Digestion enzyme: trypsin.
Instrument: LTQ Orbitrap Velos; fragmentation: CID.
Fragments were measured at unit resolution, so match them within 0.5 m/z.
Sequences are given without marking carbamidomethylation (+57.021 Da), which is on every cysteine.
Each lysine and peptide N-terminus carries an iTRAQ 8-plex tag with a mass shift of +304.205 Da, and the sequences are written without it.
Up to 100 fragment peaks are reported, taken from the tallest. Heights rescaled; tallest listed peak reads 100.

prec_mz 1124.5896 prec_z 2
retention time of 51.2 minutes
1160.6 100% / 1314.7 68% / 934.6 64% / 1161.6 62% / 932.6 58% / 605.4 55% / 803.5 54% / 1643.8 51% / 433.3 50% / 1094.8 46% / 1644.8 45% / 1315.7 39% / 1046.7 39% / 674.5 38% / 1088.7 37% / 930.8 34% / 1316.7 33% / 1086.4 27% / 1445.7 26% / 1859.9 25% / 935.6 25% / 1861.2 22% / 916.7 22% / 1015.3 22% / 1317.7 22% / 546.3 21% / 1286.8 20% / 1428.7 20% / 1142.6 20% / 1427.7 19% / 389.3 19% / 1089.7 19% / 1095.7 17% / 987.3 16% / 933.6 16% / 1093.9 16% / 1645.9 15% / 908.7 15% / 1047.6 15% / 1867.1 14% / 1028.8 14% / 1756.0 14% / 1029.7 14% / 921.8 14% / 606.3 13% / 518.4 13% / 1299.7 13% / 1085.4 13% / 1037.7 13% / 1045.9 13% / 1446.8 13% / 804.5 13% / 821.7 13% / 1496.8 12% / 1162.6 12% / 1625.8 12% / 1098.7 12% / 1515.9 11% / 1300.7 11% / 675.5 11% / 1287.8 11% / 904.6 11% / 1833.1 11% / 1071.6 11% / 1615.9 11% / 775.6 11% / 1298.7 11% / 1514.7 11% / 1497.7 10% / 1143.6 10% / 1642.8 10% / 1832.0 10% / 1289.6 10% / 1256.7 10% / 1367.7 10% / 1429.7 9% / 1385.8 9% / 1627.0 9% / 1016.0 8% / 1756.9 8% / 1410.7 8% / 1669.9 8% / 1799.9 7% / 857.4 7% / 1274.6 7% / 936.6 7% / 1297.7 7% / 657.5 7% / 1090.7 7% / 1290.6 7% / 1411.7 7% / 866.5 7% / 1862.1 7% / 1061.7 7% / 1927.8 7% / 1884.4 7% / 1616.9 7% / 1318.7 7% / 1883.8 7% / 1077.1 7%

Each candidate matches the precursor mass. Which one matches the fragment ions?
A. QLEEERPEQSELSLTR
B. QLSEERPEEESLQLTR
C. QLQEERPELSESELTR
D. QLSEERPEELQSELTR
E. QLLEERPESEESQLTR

Answer C: QLQEERPELSESELTR. Tally of matched b and y ions: 13 for A, 11 for B, 24 for C, 14 for D and 12 for E.

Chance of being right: 99%
Matched peaks: 389.3 y3 +LTR | 605.4 y5 +SE | 934.6 y8 +LSE | 1160.6 y10 +PE | 1316.7 y11 +R | 1445.7 y12 +E | 908.7 y15^2+ +LQE | 433.3 b1 +Q | 546.3 b2 +L | 674.5 b3 +Q | 803.5 b4 +E | 932.6 b5 +E | 1088.7 b6 +R | 1314.7 b8 +PE | 1514.7 b10 +LS | 1643.8 b11 +E | 1859.9 b13 +SE | 930.8 b13^2+ | 1037.7 b15^2+ +LT | 1142.6 y10-18 | 1299.7 y11-17 | 1428.7 y12-17 | 657.5 b3-17 | 1071.6 b6-17 | 1297.7 b8-17 | 1410.7 b9-17 | 1496.8 b10-18 | 1625.8 b11-18 | 775.6 a4 | 904.6 a5 | 1286.8 a8 | 1615.9 a11 | 518.4 y4 or a2 | 606.3 y5 isotope | 675.5 b3 isotope | 804.5 b4 isotope | 933.6 b5 isotope | 935.6 y8 isotope | 1089.7 b6 isotope | 1161.6 y10 isotope | 1300.7 y11-17 isotope | 1315.7 b8 isotope | 1317.7 y11 isotope | 1411.7 b9-17 isotope | 1429.7 y12-17 isotope | 1446.8 y12 isotope | 1497.7 b10-18 isotope | 1515.9 b10 isotope | 1627.0 b11-18 isotope | 1644.8 b11 isotope